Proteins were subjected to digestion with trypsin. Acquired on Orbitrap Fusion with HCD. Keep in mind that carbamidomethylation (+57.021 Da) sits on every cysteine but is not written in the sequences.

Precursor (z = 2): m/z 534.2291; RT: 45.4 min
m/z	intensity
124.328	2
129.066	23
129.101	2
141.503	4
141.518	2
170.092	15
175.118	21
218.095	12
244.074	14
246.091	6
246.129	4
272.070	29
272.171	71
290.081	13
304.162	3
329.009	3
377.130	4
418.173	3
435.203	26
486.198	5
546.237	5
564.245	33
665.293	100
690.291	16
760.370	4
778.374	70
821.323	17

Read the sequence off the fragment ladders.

A precursor at m/z 534.2291 with charge 2+ means a neutral mass of 1066.444 Da.

For the y series, read from the C-terminus and start from water plus a proton (19.018):
y1 175.118: +156.100 = R
y2 304.162: +129.044 = E
y3 435.203: +131.041 = M
y4 564.245: +129.042 = E
y5 665.293: +101.048 = T
y6 778.374: +113.081 = L/I
End of the y ladder to MH+: 289.08 = maybe C(+57.02) + E; order not shown

Reading, N- to C-terminus: (289.08 Da)LTEMER (unresolved stretches are given as masses). L = Leu or Ile.

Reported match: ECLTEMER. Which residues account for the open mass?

289.08: EC(cam), 289.073 by calculation
Its calculated mass is 1066.442 Da, and the precursor gives 1066.444.

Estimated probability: 99%
What each peak is:
- 175.12: y1
- 304.16: y2
- 435.20: y3
- 564.25: y4
- 665.29: y5
- 778.37: y6
- 290.08: b2
- 418.17: y3-NH3
- 546.24: y4-H2O
- 760.37: y6-H2O
- 272.07: b2-H2O
- 486.20: b4-H2O